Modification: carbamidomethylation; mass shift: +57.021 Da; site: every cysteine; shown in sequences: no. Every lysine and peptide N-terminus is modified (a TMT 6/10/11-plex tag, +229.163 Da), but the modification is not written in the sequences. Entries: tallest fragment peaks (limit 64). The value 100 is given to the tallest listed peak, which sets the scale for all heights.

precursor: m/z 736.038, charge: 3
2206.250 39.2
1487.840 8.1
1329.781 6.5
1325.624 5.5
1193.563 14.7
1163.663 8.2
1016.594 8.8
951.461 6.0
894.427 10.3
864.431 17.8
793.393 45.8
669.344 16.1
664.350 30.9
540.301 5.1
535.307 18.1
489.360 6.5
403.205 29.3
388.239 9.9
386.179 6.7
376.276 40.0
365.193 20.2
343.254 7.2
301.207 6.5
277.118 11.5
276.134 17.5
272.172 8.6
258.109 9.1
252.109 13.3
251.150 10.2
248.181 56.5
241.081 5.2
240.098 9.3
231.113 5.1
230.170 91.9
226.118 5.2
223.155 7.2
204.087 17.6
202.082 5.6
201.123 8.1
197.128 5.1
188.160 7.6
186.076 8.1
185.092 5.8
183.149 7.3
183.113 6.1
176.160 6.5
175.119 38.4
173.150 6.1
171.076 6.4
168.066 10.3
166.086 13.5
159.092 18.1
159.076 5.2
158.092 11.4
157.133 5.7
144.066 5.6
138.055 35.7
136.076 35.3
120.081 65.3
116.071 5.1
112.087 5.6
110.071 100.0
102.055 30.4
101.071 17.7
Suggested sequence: ASFEEASNQLINHIEQF
ID confidence: almost certain, 99%
Protein: X-ray repair cross-complementing protein 5 (XRCC5, P13010)
Residues: 607-623
Taxon: Homo sapiens
Cleavage: one end was not made by the enzyme
Annotated peaks: {"110.071": "Imm-H", "230.170": "intact tag", "120.081": "Imm-F", "793.393": "b5", "664.350": "b4", "102.055": "Imm-E", "365.193": "internal INH", "535.307": "b3", "864.431": "b6", "101.071": "Imm-Q", "276.134": "y2-H2O", "1193.563": "b9", "166.086": "y1", "277.118": "y2-NH3", "388.239": "b2", "301.207": "b1", "951.461": "b7"}

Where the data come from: Species: Homo sapiens. Sample conditions: material: esophageal biopsy; multiplexed: Barrett's esophagus, paired adjacent normal and non-Barrett's control biopsies. The protease here was trypsin. The mass spectrometer was Q Exactive HF-X. Charge deconvolution was applied to those fragments whose charge was readable.